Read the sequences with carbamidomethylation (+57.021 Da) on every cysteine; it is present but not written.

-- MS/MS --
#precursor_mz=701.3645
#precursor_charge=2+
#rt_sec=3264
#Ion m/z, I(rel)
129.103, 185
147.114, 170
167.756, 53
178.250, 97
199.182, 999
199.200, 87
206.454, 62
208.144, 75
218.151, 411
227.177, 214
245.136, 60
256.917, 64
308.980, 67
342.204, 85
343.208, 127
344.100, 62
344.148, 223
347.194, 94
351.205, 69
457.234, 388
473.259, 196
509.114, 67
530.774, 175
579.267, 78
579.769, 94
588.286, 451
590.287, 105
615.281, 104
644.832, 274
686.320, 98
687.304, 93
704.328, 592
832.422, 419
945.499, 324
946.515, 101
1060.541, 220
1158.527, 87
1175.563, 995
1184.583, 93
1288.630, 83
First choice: LIDDLKNNEEAK [99%]
Molecular formula: C59H100N16O23 | Theoretical neutral mass: 1400.7147 Da | Intensity explained: 87% | Backbone bonds with an ion: 10 of 11 | Species: Caenorhabditis elegans | Observed mass: 1400.714 Da | Order not shown by the fragments: N8-E9
Fragment annotation:
- 129.10: y1-18
- 147.11: y1
- 199.18: a2
- 218.15: y2
- 227.18: b2
- 342.20: b3
- 344.15: y6-17^2+
- 347.19: y3
- 457.23: b4
- 473.26: y8^2+
- 530.77: y9^2+
- 579.27: y10-18^2+
- 579.77: y10-17^2+
- 588.29: y10^2+
- 590.29: y5
- 644.83: y11^2+
- 686.32: y6-18
- 687.30: y6-17
- 704.33: y6
- 832.42: y7
- 945.50: y8
- 1060.54: y9
- 1158.53: y10-17
- 1175.56: y10
- 1184.58: b10
- 1288.63: y11

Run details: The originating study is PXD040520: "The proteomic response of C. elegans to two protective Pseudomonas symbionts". organism=Caenorhabditis elegans. Recorded for this sample: material: whole body; genotype: wild type; treatment: Pseudomonas lurida MYb11; time: 12 h post L4 (young adult); medium: peptone-free medium plates. Digestion protease: trypsin. Measured on Orbitrap Fusion Lumos (HCD).